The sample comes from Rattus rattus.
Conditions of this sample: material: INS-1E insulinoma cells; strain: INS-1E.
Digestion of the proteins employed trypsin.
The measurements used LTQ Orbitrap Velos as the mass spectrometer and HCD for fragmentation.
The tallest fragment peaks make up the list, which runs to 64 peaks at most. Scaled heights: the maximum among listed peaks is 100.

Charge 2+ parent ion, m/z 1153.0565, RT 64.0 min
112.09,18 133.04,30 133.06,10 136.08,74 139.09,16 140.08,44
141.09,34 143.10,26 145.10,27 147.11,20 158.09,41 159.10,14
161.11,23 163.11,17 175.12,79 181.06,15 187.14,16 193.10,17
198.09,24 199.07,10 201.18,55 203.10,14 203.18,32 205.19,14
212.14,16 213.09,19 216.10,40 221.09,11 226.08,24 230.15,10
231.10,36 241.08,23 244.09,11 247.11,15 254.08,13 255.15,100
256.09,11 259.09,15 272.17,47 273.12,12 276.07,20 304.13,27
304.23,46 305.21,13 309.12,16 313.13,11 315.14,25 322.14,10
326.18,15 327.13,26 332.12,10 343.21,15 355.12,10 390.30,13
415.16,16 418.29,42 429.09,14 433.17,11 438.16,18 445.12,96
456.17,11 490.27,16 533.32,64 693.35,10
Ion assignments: 175.12: y1 +R, 272.17: y2 +P, 343.21: y3 +A, 490.27: y4 +F, 418.29: b1 +(+304.21)-L, 533.32: b2 +D, 693.35: b3 +C(+57.02), 158.09: y1-NH3, 255.15: y2-NH3, 326.18: y3-NH3, 390.30: a1, 273.12: SQG internal, 304.13: GYT-H2O internal, 322.14: GYT internal, 112.09: imm R-NH3, 133.04: imm C(cam), 136.08: imm Y, 305.21: cleaved tag
Assignment: (+304.21)-LDC(+57.02)SQGYTEENTIFAPR [strong]
Modifications: an iTRAQ 8-plex tag on the N-terminus and carbamidomethylation on C3
Monoisotopic mass: 2304.0999 Da
Residues the ladder does not order: S4-I13